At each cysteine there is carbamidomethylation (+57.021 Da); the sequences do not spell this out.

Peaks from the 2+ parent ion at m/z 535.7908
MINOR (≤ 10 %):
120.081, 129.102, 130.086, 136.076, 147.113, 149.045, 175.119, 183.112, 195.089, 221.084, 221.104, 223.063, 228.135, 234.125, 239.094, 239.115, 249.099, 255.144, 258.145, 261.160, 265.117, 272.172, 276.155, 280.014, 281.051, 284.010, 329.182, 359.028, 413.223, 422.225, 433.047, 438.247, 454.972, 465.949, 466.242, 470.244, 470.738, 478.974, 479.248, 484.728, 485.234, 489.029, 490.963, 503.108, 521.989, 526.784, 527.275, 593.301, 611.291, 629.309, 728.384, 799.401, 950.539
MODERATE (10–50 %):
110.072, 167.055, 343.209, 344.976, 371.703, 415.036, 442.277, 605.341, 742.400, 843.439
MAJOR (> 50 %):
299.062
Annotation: y5 605.341, y4 442.277, y6 2+ 371.703, imm H 110.072, y6 742.400, y3 343.209, y7 843.439, y8 2+ 479.248, b2 228.135, imm Y 136.076, y7 2+ 422.225, y2-NH3 255.144, a4 438.247, b4 466.242, y2 272.172, internal TH 239.115, y1 175.119, y8-H2O 2+ 470.244, precursor-NH3 2+ 527.275, internal TH-H2O 221.104, y7-H2O 2+ 413.223, y8-NH3 2+ 470.738, b7 799.401, precursor-H2O 2+ 526.784, b3 329.182, b5-H2O 611.291, b5 629.309
Sequence: LNTHYVAPR
Estimated probability: 0.99
Modifications: none
Molecular formula: C48H75N15O13
Calculated monoisotopic mass: 1069.5669 Da
Error: +0.2 ppm
Intensity explained: 45%
Measured neutral mass: 1069.567 Da
Residues the ladder does not order: none

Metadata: Sampled organism(s): Homo sapiens. MS2 fragmentation method: HCD.